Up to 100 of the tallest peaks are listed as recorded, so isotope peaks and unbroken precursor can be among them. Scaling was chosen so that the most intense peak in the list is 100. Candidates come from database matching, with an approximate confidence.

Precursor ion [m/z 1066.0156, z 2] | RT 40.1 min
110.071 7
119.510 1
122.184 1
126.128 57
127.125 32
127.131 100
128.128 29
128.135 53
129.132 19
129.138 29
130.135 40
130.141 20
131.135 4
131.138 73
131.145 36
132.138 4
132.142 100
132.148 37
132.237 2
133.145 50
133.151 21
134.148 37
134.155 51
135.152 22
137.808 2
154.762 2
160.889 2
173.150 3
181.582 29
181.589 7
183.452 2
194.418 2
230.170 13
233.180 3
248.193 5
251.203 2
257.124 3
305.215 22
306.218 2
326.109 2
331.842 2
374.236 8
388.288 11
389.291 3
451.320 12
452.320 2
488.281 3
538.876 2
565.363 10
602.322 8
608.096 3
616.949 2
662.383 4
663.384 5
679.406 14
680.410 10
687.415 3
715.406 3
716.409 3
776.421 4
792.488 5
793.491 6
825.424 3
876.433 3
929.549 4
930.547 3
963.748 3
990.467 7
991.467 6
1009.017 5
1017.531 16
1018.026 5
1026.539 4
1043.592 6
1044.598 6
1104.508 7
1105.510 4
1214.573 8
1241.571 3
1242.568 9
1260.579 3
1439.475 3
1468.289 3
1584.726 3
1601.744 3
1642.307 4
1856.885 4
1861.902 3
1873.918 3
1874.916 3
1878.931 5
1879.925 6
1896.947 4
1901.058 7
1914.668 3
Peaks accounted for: y_1 +K(tmtpro) (451.32); y_2 +N (565.36); y_3 +N (679.41); y_4 +I (792.49); y_5 +H (929.55); y_6 +N (1043.59); y_3-NH3 (662.38); b_2-H3PO4 (488.28); b_3-H3PO4 (602.32); b_4-H3PO4 (715.41); b_6-H3PO4 (990.47); b_7-H3PO4 (1104.51); b_8-H3PO4 (1241.57); imm H (110.07); intact tag (305.22); tag reporter (126.13); tag reporter (127.13); tag reporter (127.13); tag reporter (128.13); tag reporter (128.14); tag reporter (129.13); tag reporter (129.14); tag reporter (130.14); tag reporter (130.14); tag reporter (131.14); tag reporter (131.14); tag reporter (131.15); tag reporter (132.14); tag reporter (132.14); tag reporter (132.15); tag reporter (133.15); tag reporter (133.15); tag reporter (134.15); tag reporter (134.16); tag reporter (135.15); intact tag+i (306.22); y_1+i (452.32); y_3+i (680.41); y_5+i (930.55); b_6-H3PO4+i (991.47); y_6+i (1044.60); b_7-H3PO4+i (1105.51)
Call: (tmtpro)-S(ph)NNLC(cam)DNHINNK(tmtpro)
ID confidence: 99%
Close rivals: -
Mods: a TMTpro tag on the N-terminus, phosphorylation on S1, carbamidomethylation on C5 and a TMTpro tag on K12
Cleavages seen: 6 of 11
Source protein: CSTF domain-containing protein, putative (PF3D7_0933000, Q8I0W1)
Location: 109-120
Protein's organism: Plasmodium falciparum
Neutral mass: 2130.017 Da

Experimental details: The analysed material came from Plasmodium falciparum 3D7. Recorded for this sample: strain: 3D7; material: schizonts; treatment: compound 2 for 2 h then washout for 15 min; extract: phosphopeptides (SMOAC TiO2 and Fe-NTA), high pH reversed-phase fraction; tmt mix: PKG-GFP control, pkg T695A and pkg T695E lines (rapamycin treated), 3 biological x 2 technical replicates; fraction: 4. Enzyme used for proteolysis: trypsin. MS2 spectra: HCD, acquired on Orbitrap Eclipse.